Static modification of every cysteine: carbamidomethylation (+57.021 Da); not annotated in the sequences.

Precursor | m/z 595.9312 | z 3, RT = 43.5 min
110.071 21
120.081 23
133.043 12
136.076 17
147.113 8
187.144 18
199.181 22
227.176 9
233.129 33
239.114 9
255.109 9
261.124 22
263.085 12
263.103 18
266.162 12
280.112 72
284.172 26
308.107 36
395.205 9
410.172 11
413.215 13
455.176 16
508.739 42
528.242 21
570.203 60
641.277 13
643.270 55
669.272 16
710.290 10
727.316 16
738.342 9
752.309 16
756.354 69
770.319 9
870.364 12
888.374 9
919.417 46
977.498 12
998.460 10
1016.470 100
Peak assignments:
imm H	110.07
imm F	120.08
a1	133.04
imm Y	136.08
y1	147.11
internal PY-CO	233.13
internal PY	261.12
internal FD	263.10
y2-H2O	266.16
a2	280.11
y2	284.17
b2	308.11
y3-H2O	395.21
internal FFD	410.17
y3	413.22
b3	455.18
y8²⁺	508.74
y4	528.24
b4	570.20
a5	641.28
y5	643.27
b5	669.27
y6-H2O	738.34
b6-H2O	752.31
y6	756.35
b6	770.32
y7	919.42
y8-H2O	998.46
y8	1016.47
Sequence: CFFDVTPYIDDEHK (confident)
Formula: C81H112N18O26S
Theoretical neutral mass: 1784.7716 Da
Precursor mass error: +0.1 ppm

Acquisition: Organism(s): Prevotella intermedia ATCC 25611 = DSM 20706. Conditions of this sample: strain: ATCC 25611. Peptides were produced with trypsin as the protease. Spectrometer: Orbitrap Fusion Lumos.